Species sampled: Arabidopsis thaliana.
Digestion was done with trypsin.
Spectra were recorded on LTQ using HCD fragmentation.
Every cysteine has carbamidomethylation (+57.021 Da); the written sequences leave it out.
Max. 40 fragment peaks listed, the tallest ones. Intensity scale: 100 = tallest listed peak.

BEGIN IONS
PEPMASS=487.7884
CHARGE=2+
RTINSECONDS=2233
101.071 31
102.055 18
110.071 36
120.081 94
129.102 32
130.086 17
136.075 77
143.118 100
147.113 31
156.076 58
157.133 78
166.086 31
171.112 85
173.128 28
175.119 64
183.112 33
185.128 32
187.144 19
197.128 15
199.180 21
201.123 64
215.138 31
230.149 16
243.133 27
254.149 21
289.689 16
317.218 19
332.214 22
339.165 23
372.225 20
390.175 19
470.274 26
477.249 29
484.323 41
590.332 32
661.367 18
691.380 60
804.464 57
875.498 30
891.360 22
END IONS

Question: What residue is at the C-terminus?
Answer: Lysine [K].

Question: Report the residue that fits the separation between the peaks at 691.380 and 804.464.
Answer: Delta = 113.084; match: leucine or isoleucine (L/I) (residue mass 113.084).

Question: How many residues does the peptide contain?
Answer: Number of residues: 9.

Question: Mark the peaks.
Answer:
147.113,y1
317.218,y3
477.249,y4
590.332,y5
691.380,y6
804.464,y7
875.498,y8
171.112,b2
129.102,y1-H2O
130.086,y1-NH3
143.118,a2

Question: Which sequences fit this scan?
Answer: VALTLCLGK (fairly confident, 90%); VAITLCLGK (doubtful, 10%)
Mass alone cannot separate the I and L versions.

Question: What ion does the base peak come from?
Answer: m/z 143.118 is labelled a2, which refers to the first 2 residues (VA), charge 1+, minus CO.

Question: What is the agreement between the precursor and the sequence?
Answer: Error in ppm: -0.8 (calculated m/z 487.7888).

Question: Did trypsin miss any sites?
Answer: Missed cleavages: none.

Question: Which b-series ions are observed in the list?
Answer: b2.